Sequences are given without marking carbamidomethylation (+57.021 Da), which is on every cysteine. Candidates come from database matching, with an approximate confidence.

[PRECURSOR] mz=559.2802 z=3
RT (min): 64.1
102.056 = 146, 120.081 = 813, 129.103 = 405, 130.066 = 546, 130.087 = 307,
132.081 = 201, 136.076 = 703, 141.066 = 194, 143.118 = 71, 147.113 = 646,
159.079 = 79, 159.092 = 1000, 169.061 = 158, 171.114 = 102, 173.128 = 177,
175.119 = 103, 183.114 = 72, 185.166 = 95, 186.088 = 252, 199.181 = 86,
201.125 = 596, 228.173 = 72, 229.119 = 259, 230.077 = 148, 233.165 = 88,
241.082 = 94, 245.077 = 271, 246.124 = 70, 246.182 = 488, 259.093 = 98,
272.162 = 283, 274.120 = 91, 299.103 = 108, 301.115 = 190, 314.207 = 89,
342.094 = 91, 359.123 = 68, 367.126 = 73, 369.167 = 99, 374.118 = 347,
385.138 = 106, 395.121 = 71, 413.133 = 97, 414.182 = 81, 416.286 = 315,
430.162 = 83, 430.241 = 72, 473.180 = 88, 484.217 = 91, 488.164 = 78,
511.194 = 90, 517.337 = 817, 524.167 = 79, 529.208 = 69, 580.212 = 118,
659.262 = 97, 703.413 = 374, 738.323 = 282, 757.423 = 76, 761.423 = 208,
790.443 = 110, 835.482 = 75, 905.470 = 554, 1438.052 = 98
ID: ANDEEVLDSWTGIVK
Certainty: confident
Modified residues: none
Molecular formula: C73H114N18O27
Precursor mass error: +5.2 ppm
Explained intensity: 49%
Bonds covered: 10 of 14
From protein: FTR1 family protein (HMPREF9195_02241, A0AA87NKS6)
Measured neutral mass: 1674.819 Da
Termini: one end was not made by the enzyme
Peak labels: imm(E) = 102.056, y1-H2O = 129.103, y1-NH3 = 130.087, y1 = 147.113, imm(W) = 159.092, b2-NH3 = 169.061, b2 = 186.088, y2-H2O = 228.173, y2 = 246.182, internal-TGI = 272.162, b3 = 301.115, internal-NDE = 359.123, internal-DEE = 374.118, b4-NH3 = 413.133, y4 = 416.286, b4 = 430.162, internal-NDEE = 488.164, y5 = 517.337, y6 = 703.413, y7 = 790.443, y8 = 905.470

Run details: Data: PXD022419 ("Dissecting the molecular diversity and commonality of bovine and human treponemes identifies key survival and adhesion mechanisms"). Conditions of this sample: material: cell pellet. The digestion used trypsin. The instrument used was Q Exactive.